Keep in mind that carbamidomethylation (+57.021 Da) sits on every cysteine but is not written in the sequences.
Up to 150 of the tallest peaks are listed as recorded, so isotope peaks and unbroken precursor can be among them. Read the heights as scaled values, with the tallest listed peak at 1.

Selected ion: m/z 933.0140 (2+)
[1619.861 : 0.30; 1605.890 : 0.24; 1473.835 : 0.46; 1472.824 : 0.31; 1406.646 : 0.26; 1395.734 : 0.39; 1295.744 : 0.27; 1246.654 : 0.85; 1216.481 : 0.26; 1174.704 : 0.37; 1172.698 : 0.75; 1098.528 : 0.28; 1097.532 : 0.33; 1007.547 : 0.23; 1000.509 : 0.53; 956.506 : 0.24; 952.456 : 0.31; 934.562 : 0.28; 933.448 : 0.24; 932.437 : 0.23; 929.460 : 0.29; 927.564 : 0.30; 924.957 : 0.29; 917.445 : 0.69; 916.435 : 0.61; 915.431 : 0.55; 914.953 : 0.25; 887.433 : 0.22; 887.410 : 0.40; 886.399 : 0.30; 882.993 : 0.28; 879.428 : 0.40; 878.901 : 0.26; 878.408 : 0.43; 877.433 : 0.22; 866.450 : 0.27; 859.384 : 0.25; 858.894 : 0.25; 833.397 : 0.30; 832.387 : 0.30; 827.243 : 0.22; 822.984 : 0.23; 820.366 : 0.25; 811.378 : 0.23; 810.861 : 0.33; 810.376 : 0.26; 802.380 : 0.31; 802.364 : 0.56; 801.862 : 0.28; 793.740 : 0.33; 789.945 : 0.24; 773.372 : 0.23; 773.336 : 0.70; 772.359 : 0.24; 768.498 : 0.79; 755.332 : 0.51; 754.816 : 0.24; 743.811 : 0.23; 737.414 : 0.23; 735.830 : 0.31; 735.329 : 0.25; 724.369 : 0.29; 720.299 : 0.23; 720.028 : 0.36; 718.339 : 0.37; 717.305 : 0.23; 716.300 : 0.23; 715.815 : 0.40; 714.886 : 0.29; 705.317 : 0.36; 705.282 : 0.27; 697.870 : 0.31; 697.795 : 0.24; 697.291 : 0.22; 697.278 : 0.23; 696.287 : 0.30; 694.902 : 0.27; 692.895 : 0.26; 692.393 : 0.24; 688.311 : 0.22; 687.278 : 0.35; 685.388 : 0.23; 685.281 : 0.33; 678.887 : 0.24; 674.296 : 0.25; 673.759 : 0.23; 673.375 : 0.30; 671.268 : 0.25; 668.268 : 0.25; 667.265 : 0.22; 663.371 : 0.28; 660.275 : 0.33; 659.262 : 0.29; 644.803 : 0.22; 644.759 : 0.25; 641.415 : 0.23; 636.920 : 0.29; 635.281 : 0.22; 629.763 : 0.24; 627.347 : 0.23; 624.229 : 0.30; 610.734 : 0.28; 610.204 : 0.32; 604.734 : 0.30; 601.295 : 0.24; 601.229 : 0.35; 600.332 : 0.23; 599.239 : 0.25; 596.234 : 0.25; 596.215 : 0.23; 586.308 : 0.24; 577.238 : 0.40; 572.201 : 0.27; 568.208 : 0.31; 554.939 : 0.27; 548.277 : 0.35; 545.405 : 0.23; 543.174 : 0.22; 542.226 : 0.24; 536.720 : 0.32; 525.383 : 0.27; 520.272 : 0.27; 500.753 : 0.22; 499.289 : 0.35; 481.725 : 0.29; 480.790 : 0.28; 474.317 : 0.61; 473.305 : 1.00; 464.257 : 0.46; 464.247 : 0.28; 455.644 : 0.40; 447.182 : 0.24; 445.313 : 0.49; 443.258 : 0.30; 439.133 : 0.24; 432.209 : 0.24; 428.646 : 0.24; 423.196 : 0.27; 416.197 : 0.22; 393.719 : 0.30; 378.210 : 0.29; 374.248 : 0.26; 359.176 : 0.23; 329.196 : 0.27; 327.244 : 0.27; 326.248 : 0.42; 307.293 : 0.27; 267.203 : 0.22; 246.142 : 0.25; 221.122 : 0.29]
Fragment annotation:
246.142  y2 +VQ
464.247  y4 +AF
1097.532  y9
326.248  b3 +VLI
473.305  b4 +F
768.498  b7 +PVV
1472.824  b13
1619.861  b14 +F
952.456  y8-NH3
445.313  a4
1098.528  y9 M+1
1473.835  b13 M+1
Rank 1: VLIFPVVQQFTEAFVQ
Probability: 30%
Neutral mass: 1864.013 Da

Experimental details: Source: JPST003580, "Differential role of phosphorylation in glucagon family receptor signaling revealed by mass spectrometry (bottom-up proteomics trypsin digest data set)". The specimen is from Homo sapiens. The sample: strain: FreeStyle 293-F; material: cells; treatment: glucagon (1-29); dose: 1 µM; time: 10 min. Digest: trypsin.